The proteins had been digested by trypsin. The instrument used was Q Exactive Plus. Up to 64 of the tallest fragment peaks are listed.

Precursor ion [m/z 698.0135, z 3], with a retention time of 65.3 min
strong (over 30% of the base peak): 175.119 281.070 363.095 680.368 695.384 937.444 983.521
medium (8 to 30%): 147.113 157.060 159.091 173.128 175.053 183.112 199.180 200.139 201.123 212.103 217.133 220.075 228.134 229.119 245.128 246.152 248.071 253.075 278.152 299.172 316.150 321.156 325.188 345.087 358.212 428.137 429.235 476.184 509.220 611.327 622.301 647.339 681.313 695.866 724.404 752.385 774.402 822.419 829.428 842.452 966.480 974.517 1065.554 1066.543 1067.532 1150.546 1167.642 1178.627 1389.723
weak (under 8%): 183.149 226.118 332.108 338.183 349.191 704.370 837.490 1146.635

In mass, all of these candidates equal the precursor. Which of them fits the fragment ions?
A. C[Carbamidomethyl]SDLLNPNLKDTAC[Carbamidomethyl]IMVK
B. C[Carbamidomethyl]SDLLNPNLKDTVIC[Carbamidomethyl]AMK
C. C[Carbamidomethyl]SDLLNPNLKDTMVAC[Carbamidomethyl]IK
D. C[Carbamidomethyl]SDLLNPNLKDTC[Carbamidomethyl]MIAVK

C[Carbamidomethyl]SDLLNPNLKDTVIC[Carbamidomethyl]AMK, listed as B. In terms of matched b and y ions, the counts are 10 for A, 14 for B, 10 for C and 10 for D.

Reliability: confident, 99%
Marked peaks: 147.113 y1, 220.075 a2, 248.071 b2, 278.152 y2, 316.150 internal SDL, 325.188 internal LNP, 345.087 b3-18, 349.191 y3, 363.095 b3, 429.235 internal SDLL, 476.184 b4, 509.220 y4, 622.301 y5, 752.385 y13(2+), 822.419 y7, 937.444 y8, 1065.554 y9, 1178.627 y10, 1389.723 y12